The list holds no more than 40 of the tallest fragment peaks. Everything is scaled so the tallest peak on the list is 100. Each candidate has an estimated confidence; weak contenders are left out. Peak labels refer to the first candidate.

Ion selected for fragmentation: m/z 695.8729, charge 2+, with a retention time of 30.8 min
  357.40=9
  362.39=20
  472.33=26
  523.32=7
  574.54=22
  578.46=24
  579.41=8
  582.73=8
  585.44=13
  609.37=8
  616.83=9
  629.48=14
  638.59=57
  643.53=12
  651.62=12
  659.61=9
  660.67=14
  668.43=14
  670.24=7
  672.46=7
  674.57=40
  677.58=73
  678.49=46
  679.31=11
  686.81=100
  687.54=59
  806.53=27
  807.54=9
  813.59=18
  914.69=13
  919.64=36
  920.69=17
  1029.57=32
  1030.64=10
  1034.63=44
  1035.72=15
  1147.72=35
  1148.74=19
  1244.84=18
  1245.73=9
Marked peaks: 362.39 = y3, 578.46 = y5, 677.58 = y6, 806.53 = y7, 919.64 = y8, 1034.63 = y9, 1147.72 = y10, 574.54 = y10(2+), 638.59 = y11(2+), 357.40 = b3, 472.33 = b4, 585.44 = b5, 813.59 = b7, 914.69 = b8, 1029.57 = b9, 1244.84 = b11, 629.48 = y11-H2O(2+), 686.81 = precursor-H2O(2+), 579.41 = y5 M+1, 807.54 = y7 M+1, 920.69 = y8 M+1, 1030.64 = b9 M+1, 1035.72 = y9 M+1, 1148.74 = y10 M+1, 1245.73 = b11 M+1
Best hit: DKLDLEVTDSKK [99%]
Mods: none; Calculated monoisotopic mass: 1389.7351 Da; Matched intensity: 72%; Residues whose order the peaks leave open: S10-K11

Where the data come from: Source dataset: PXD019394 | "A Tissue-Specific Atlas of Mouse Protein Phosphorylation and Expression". Sample: Mus musculus. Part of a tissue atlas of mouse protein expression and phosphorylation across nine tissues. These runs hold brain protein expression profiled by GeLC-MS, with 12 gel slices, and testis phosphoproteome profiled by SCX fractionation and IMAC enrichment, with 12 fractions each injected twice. Experimental condition: run type: fraction series; material: brain; extract: whole proteome, in-gel tryptic digest; fraction: 5. The sample was digested using trypsin. Fragmentation was carried out by CID, with LTQ Orbitrap as the instrument. The fragment scans are low resolution (about ±0.5 m/z).